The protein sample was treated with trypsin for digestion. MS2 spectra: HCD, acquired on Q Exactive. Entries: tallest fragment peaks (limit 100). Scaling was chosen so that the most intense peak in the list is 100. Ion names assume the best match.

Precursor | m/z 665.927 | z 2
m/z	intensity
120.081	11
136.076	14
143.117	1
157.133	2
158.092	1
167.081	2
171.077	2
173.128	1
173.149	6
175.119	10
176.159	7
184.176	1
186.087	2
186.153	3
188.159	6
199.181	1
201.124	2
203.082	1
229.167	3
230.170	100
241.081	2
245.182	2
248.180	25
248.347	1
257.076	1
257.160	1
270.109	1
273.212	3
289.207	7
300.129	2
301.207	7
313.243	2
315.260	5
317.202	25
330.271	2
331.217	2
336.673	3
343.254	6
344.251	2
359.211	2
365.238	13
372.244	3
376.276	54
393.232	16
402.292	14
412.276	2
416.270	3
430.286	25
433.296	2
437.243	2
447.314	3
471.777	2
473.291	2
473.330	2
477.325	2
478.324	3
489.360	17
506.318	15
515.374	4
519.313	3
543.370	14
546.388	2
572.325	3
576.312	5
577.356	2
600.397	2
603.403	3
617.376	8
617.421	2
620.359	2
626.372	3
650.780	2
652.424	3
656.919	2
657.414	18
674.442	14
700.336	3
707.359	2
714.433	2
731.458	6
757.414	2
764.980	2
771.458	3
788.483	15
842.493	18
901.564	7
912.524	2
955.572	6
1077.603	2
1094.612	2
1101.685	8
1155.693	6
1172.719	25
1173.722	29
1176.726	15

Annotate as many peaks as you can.
tag ion 230.170
a1 289.207
NGQ internal 300.129
b1 317.202
y1 376.276
a2 402.292
b2-H2O 412.276
b2 430.286
y2 489.360
a3 515.374
b3 543.370
y3-NH3 600.397
y3 617.421
precursor-H2O++ 656.919
b4 657.414
y4 674.442
b5 714.433
y5-NH3 771.458
y5 788.483
b6 842.493
y6 901.564
b7 955.572

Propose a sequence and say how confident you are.
1. [TMT6plex]-SLINGQIK[TMT6plex] [confident]

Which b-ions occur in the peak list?
b1, b2, b3, b4, b5, b6 and b7.

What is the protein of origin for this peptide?
Transcobalamin-1 (TCN1, P20061), residues 201 to 208.

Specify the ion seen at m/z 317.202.
Peak m/z 317.202 -> b1: the first residue (S), charge 1+.